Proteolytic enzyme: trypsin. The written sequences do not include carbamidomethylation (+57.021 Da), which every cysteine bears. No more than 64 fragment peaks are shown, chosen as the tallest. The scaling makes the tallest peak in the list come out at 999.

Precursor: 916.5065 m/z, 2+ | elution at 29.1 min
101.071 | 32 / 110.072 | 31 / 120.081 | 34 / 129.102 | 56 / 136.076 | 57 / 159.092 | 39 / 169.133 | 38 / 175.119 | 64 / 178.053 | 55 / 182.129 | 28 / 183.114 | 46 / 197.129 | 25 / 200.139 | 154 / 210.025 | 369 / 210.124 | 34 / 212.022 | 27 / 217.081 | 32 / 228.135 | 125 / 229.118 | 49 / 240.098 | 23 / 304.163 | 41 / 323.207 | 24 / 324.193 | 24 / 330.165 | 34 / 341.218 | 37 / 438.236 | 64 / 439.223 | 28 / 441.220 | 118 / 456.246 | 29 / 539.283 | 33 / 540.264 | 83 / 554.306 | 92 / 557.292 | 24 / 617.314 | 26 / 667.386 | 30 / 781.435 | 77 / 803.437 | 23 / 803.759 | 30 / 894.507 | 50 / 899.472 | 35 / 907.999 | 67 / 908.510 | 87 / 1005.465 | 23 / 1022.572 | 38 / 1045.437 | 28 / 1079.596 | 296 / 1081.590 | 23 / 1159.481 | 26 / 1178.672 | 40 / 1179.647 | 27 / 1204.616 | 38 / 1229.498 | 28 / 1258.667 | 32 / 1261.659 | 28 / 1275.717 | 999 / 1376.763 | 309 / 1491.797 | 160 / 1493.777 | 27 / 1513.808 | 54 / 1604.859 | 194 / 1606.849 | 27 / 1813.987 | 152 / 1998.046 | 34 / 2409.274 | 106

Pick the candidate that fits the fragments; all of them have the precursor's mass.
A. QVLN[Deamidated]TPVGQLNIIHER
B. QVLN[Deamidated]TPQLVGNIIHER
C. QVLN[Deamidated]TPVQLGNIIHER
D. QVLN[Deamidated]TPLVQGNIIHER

The answer is A, QVLN[Deamidated]TPVGQLNIIHER. Count of matched b and y ions: 18 for A, 15 for B, 16 for C and 15 for D.

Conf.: 99%
Annotated peaks: y1 +R (175.12), y2 +E (304.16), y3 +H (441.22), y4 +I (554.31), y5 +I (667.39), y6 +N (781.44), y7 +L (894.51), y8 +Q (1022.57), y9 +G (1079.60), y10 +V (1178.67), y11 +P (1275.72), y12 +T (1376.76), y13 +N[Deamidated] (1491.80), y14 +L (1604.86), b2 +QV (228.14), b3 +L (341.22), b4 +N[Deamidated] (456.25), b5 +T (557.29), b2-H2O (210.12), b3-H2O (323.21), b3-NH3 (324.19), b4-H2O (438.24), b4-NH3 (439.22), b5-H2O (539.28), b5-NH3 (540.26), a1 (101.07), a2 (200.14), p-NH3++ (908.00), int. PV-CO (169.13), int. PV (197.13), int. N[Deamidated]T (217.08), int. LN[Deamidated] (229.12), int. LN[Deamidated]T (330.17), Imm-H (110.07)